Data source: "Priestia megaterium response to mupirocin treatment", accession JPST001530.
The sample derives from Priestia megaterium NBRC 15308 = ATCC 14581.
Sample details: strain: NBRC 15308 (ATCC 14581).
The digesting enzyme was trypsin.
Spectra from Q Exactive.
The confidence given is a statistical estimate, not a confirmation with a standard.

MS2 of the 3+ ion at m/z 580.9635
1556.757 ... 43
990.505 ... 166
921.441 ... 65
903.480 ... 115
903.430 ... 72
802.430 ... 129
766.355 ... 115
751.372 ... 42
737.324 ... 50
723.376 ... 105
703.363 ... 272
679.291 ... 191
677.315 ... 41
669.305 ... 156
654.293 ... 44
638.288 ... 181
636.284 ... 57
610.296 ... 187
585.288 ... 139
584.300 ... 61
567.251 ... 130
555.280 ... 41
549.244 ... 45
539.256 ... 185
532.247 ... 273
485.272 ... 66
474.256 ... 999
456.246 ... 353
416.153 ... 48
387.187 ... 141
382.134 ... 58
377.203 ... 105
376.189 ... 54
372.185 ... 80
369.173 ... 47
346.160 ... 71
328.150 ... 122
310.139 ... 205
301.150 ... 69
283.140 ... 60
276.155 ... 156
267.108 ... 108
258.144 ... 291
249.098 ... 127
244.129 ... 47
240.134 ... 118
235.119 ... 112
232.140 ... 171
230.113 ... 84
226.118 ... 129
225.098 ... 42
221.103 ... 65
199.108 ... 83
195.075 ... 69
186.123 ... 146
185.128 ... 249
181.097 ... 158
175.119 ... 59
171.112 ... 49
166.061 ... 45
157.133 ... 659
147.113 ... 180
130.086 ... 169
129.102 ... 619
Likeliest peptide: LAGKDEHSTVTQPTEK (99%)
PTMs: none
Monoisotopic mass: 1739.8690 Da
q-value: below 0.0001
Protein match: Putative lipoprotein (BG04_3390, A0A0B6AJT6)
Protein positions: 189-204
Species: Priestia megaterium
Measured neutral mass: 1739.869 Da
Fragment annotation:
1556.757 ... 43 = y14
990.505 ... 166 = y9
921.441 ... 65 = b9-H2O
903.480 ... 115 = y8
903.430 ... 72 = n/a
802.430 ... 129 = y7
766.355 ... 115 = n/a
751.372 ... 42 = b7
737.324 ... 50 = n/a
723.376 ... 105 = a7
703.363 ... 272 = y6
679.291 ... 191 = n/a
677.315 ... 41 = y12-H2O++
669.305 ... 156 = n/a
654.293 ... 44 = n/a
638.288 ... 181 = n/a
636.284 ... 57 = n/a
610.296 ... 187 = n/a
585.288 ... 139 = y5-NH3
584.300 ... 61 = y5-H2O
567.251 ... 130 = n/a
555.280 ... 41 = y10-H2O++
549.244 ... 45 = n/a
539.256 ... 185 = n/a
532.247 ... 273 = n/a
485.272 ... 66 = b5
474.256 ... 999 = y4
456.246 ... 353 = y4-H2O
416.153 ... 48 = n/a
387.187 ... 141 = n/a
382.134 ... 58 = int DEH
377.203 ... 105 = y3
376.189 ... 54 = b7++
372.185 ... 80 = int AGKD
369.173 ... 47 = n/a
346.160 ... 71 = n/a
328.150 ... 122 = int PTE
310.139 ... 205 = int PTE-H2O
301.150 ... 69 = int GKD
283.140 ... 60 = n/a
276.155 ... 156 = y2
267.108 ... 108 = int EH
258.144 ... 291 = y2-H2O
249.098 ... 127 = int EH-H2O
244.129 ... 47 = int KD
240.134 ... 118 = n/a
235.119 ... 112 = n/a
232.140 ... 171 = n/a
230.113 ... 84 = int TQ
226.118 ... 129 = int QP
225.098 ... 42 = int HS
221.103 ... 65 = n/a
199.108 ... 83 = int PT
195.075 ... 69 = n/a
186.123 ... 146 = int GK
185.128 ... 249 = b2
181.097 ... 158 = int PT-H2O
175.119 ... 59 = n/a
171.112 ... 49 = int PT-CO
166.061 ... 45 = n/a
157.133 ... 659 = a2
147.113 ... 180 = y1
130.086 ... 169 = y1-NH3
129.102 ... 619 = y1-H2O